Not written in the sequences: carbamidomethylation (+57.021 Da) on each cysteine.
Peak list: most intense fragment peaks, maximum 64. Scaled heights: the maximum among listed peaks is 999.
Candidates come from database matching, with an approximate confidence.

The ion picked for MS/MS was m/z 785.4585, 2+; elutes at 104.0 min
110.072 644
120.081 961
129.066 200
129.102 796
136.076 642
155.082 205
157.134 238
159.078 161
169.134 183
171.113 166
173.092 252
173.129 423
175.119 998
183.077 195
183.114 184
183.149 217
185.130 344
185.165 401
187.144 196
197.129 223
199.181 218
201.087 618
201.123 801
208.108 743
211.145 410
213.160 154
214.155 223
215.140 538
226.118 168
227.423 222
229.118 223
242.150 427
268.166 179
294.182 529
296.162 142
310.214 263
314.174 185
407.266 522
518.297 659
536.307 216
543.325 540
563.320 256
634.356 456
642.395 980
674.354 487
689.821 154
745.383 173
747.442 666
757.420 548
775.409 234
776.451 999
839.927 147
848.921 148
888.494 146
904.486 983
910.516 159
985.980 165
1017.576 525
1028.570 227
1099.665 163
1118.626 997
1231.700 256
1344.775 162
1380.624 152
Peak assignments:
175.119	y1
543.325	y5
642.395	y6
757.420	y7
904.486	y8
1017.576	y9
1118.626	y10
1231.700	y11
1344.775	y12
226.118	b2
208.108	b2-18
536.307	b5-17
910.516	b8-18
776.451	precursor-18^2
120.081	imm F
Possible peptides:
- QPLLTLFDVPGTLR (confidence 0.90)
Chemical formula: C73H120N18O20
Theoretical neutral mass: 1568.8926 Da
Source protein: Membrane protein (MXAN_2576, Q1D978)
Measured neutral mass: 1568.902 Da
Stretches of unproven order: Q1-P2, P10-L13

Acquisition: The biological source of the sample is Myxococcus xanthus DK 1622. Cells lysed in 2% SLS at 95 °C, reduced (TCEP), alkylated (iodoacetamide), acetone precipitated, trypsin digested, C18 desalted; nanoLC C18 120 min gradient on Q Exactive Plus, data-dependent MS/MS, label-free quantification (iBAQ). Sample conditions: strain: DK1622 derivative. Digestion was done with trypsin.